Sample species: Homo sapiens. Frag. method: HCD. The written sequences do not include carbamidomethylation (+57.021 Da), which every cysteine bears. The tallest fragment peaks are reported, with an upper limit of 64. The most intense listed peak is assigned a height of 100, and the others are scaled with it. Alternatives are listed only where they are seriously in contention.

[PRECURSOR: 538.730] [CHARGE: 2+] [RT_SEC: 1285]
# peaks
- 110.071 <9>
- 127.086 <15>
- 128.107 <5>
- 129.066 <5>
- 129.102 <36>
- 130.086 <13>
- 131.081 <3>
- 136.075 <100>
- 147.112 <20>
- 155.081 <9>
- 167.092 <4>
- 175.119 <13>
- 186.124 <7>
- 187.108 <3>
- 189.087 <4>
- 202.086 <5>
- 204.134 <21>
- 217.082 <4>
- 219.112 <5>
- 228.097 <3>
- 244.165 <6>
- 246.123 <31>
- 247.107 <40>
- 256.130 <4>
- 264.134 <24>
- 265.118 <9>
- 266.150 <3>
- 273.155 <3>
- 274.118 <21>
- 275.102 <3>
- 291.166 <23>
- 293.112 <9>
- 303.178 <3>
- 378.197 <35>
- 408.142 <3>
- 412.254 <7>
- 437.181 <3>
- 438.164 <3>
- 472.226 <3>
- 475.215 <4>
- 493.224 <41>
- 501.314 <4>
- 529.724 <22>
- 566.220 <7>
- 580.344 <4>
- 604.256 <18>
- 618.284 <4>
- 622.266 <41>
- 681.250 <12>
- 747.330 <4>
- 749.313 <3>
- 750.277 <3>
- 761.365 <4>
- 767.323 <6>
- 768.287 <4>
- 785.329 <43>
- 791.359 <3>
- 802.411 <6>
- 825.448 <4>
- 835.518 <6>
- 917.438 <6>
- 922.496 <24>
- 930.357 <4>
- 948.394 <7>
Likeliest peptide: QYYEDSSGK
Chance of being right: 99%
Modifications: none
Molecular formula: C46H65N11O19
Matched intensity: 68%
Cleavages seen: 8 of 8
Source protein: Integrin beta-3 (ITGB3, P05106)
Position in protein: 694-702
Species: Homo sapiens
What each peak is: 147.11 y1 +K, 204.13 y2 +G, 291.17 y3 +S, 378.20 y4 +S, 493.22 y5 +D, 622.27 y6 +E, 785.33 y7 +Y, 948.39 y8 +Y, 129.10 y1-H2O, 130.09 y1-NH3, 186.12 y2-H2O, 187.11 y2-NH3, 273.16 y3-H2O, 475.22 y5-H2O, 604.26 y6-H2O, 767.32 y7-H2O, 274.12 b2-H2O, 275.10 b2-NH3, 437.18 b3-H2O, 438.16 b3-NH3, 566.22 b4-H2O, 681.25 b5-H2O, 768.29 b6-H2O, 264.13 a2, 529.72 prec-H2O++, 265.12 internal-YE-CO, 293.11 internal-YE, 408.14 internal-YED, 136.08 Y immonium